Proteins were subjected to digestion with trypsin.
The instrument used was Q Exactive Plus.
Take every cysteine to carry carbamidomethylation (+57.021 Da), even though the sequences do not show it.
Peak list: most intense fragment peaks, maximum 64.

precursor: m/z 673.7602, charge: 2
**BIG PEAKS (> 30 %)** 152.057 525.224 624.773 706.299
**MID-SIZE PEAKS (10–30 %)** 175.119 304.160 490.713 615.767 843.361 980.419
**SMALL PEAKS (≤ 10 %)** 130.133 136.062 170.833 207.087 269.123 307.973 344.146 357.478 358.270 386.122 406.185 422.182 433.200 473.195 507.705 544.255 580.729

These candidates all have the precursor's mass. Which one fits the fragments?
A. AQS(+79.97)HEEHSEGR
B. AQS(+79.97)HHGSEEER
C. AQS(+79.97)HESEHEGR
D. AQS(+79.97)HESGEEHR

B fits best. How many b and y ions does each candidate match? 5 for A, 8 for B, 5 for C and 5 for D.

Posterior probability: 99%
Matched peaks: y1 175.119; y2 304.160; y3 433.200; y6 706.299; y7 843.361; y7++ 422.182; y8 980.419; y8++ 490.713; y9-H3PO4++ 525.224; b3-H3PO4 269.123; b4-H3PO4 406.185; b7-H3PO4++ 344.146; b9-H3PO4++ 473.195; precursor-H3PO4++ 624.773